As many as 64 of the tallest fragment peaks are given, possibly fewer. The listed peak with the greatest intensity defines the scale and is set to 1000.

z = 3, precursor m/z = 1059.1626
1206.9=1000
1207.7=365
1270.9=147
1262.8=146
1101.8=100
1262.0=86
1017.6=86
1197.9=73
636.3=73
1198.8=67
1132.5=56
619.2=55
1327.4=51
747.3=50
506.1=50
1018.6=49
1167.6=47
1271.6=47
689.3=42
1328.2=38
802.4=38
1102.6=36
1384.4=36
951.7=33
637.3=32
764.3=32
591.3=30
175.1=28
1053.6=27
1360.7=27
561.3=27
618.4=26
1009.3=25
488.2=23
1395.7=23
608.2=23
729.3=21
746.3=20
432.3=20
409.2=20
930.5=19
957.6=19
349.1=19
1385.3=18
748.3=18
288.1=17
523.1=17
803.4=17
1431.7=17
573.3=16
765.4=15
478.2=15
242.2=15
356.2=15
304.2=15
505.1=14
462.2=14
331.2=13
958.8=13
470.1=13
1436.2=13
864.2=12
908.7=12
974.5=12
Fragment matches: [(506.1, "b5-NH3"), (523.1, "b5"), (561.3, "y4"), (618.4, "b6-H2O"), (619.2, "b6-NH3"), (636.3, "b6"), (637.3, "b6 M+1"), (689.3, "y5"), (747.3, "b7-NH3"), (748.3, "b7-NH3 M+1"), (764.3, "b7"), (765.4, "b7 M+1"), (802.4, "y6"), (803.4, "y6 M+1"), (974.5, "b9"), (1009.3, "y17²⁺"), (1017.6, "y8"), (1018.6, "y8 M+1"), (1101.8, "y19²⁺"), (1132.5, "y9"), (1206.9, "y21²⁺"), (1262.0, "y22-H2O²⁺ or y22-NH3²⁺"), (1270.9, "y22²⁺"), (1327.4, "y23²⁺"), (1360.7, "y11"), (1384.4, "y24²⁺")]
Assignment: SSMCNLQPLGQDRNSLADLDSQLQEQER, confident
Chemical formula: C127H211N41O50S2
Calculated monoisotopic mass: 3174.4670 Da
Mass error: -0.3 ppm
Explained intensity: 61%
Bond coverage: 12 of 27
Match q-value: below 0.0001

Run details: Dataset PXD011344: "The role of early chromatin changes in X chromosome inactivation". The biological source of the sample is Mus musculus. Recorded for this sample: strain: TX1072 female embryonic stem cell line or derived clone; material: embryonic stem cell nuclear extract; extract: anti-FLAG immunoprecipitation, on-bead digest. The protease here was trypsin. The measurements used Orbitrap Fusion as the mass spectrometer and HCD for fragmentation. Fragments were measured at unit resolution, so match them within 0.5 m/z.